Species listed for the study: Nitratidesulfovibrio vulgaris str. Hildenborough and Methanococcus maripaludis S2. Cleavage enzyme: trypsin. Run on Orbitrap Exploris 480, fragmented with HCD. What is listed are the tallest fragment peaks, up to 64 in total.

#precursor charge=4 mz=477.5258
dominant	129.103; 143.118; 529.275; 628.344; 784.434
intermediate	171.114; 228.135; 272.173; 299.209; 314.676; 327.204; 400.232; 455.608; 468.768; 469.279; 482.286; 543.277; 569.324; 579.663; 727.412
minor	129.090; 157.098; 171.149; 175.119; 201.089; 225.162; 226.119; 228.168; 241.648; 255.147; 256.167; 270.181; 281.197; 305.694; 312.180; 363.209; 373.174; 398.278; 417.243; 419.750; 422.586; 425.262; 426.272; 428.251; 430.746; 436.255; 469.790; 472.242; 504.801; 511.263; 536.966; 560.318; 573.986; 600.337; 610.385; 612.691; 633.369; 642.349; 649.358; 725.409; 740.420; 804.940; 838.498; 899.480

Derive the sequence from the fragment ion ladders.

The precursor has m/z 477.5258 and charge 4+, which gives a neutral mass of 1906.074 Da.

y series, read from the C-terminus, starting from water plus a proton (19.018):
y1 175.119: +156.101 = R
y2 312.180: +137.061 = H
y3 425.262: +113.082 = L/I
y4 482.286: +57.024 = G
y5 610.385: +128.099 = K
y6 725.409: +115.024 = D
y7 838.498: +113.089 = L/I
Intact peptide (MH+) less the final y ion: 1068.58 = a gap that this step does not resolve

Series: b; read from: N-terminus; start: a proton (1.007):
b2 171.114: +170.107 = a gap, perhaps A + V, or G + L/I
b3 299.209: +128.095 = K
b4 428.251: +129.042 = E
b5 543.277: +115.026 = D
b6 642.349: +99.072 = V
b8 899.480: +257.131 = a gap, perhaps A + W, or E + K, or R + T

Between the cleavages of b 899.480 and y 838.498, by the precursor mass: 170.11 = a gap, perhaps A + V, or G + L/I

So far the sequence reads <gap 170.107>KEDV<gap 257.131><gap 170.11>LDKGLHR, with masses in place of the unread parts. Leu and Ile weigh the same, so both are written L.

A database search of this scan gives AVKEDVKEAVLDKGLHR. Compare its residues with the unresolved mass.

170.107: AV, 170.106 by calculation
257.131: KE, 257.138 by calculation
170.11: AV, 170.106 by calculation
Its calculated mass is 1906.064 Da, and the precursor gives 1906.074.

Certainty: 0.99
Identified fragments:
ion	m/z
a2	143.118
b2	171.114
y1	175.119
y4 2+	241.648
b3-H2O	281.197
b3	299.209
y5 2+	305.694
y2	312.180
y6 2+	363.209
int. KED	373.174
y7 2+	419.750
y11 3+	422.586
y3	425.262
b4	428.251
y12 3+	455.608
y8 2+	469.279
int. VKED	472.242
y4	482.286
y9 2+	504.801
y14 3+	536.966
b5	543.277
y10-H2O 2+	560.318
y10 2+	569.324
y15 3+	579.663
y5	610.385
y16 3+	612.691
y11 2+	633.369
b6	642.349
b12 2+	649.358
y6	725.409
y13 2+	740.420
y14 2+	804.940
y7	838.498
b8	899.480
Probable co-eluting peptide: GLGVVEQPR/2 at m/z 477.78, with b3 228.135, y2 272.173, b4 327.204, y3 400.232, b5 426.272, y4 529.275, y5 628.344, y6 727.412, y7 784.434